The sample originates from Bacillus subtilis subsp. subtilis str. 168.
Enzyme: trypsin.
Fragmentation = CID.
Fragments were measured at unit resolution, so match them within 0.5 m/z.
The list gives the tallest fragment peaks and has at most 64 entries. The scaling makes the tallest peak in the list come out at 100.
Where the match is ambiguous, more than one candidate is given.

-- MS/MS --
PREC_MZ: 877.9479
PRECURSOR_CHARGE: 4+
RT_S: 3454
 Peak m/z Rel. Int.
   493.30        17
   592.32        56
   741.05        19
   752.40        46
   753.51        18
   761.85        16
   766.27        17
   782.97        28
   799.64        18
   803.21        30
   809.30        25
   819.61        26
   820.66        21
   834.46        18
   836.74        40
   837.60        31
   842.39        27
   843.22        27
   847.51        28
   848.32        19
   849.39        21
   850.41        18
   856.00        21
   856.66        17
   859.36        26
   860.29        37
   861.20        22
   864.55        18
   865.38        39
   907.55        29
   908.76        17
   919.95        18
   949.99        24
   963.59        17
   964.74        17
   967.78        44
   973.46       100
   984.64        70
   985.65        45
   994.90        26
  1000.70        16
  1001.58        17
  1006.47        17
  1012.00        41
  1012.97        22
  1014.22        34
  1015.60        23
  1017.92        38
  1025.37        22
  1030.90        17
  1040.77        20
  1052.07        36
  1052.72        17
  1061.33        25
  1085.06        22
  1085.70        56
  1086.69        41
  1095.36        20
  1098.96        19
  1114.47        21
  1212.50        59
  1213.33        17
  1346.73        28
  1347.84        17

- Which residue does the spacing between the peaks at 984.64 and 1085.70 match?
  Observed difference: 101.06. Matching residue: threonine (T). Residue mass: 101.05.

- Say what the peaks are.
  b5 (493.30), b6 (592.32), y6 (752.40), y6 13C (753.51), b15++ (782.97), b16++ (847.51), b9 (859.36), y16++ or y25+++ (973.46), y8 (984.64), y8 13C (985.65), b19++ (1017.92), y17++ (1030.90), y27+++ (1052.07), y9 (1085.70), y18++ (1095.36), y20++ or b22++ (1212.50), y11 (1346.73), y11 13C (1347.84)

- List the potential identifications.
  AGNIHVPIGKVSFEDEKLVENFTTMYDTILK (confidence 99%)

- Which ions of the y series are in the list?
  y6, y8, y9, y11, y17, y18 and y27.

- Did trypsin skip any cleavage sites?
  It contains 2, located after K10 and K17.

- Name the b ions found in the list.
  b5, b6, b9, b15, b16 and b19.

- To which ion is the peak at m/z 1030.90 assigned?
  The ion at m/z 1030.90 is y17++, corresponding to the last 17 residues (DEKLVENFTTMYDTILK), charge 2+.